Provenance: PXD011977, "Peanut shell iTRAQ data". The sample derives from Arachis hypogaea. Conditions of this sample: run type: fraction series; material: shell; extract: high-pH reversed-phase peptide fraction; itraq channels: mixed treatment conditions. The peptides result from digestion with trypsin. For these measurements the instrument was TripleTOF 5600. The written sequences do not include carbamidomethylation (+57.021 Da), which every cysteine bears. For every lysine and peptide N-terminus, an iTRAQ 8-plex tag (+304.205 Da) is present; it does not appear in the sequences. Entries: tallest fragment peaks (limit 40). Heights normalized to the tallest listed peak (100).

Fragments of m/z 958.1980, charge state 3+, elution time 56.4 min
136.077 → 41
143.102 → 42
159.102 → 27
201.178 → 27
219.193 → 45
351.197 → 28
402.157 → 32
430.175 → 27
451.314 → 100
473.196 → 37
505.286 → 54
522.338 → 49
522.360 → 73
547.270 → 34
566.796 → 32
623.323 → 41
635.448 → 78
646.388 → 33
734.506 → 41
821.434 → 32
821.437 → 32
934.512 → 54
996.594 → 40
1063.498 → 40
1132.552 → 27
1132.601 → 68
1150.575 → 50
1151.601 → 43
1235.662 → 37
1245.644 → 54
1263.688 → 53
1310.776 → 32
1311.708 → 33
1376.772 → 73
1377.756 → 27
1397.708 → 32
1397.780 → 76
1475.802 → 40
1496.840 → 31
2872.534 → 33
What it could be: {"EASQTLESILVSGEQDFVIAK": 0.99}
Molecular formula: C113[13C]14H210N30[15N]2O42
Matched intensity: 53%
Bonds covered: 12 of 20
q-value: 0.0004
From protein: protein-disulfide reductase (Ahy_B03g062769, A0A444ZVS4)
Measured neutral mass: 2871.572 Da
Peak assignments: {"y1": 451.314, "b2": 505.286, "y2": 522.360, "y3": 635.448, "y4": 734.506, "b5": 821.434, "b6": 934.512, "y6": 996.594, "b8-H2O": 1132.601, "b8": 1150.575, "b9-H2O": 1245.644, "b9": 1263.688, "b10": 1376.772, "y10": 1397.780, "b11": 1475.802, "y11": 1496.840}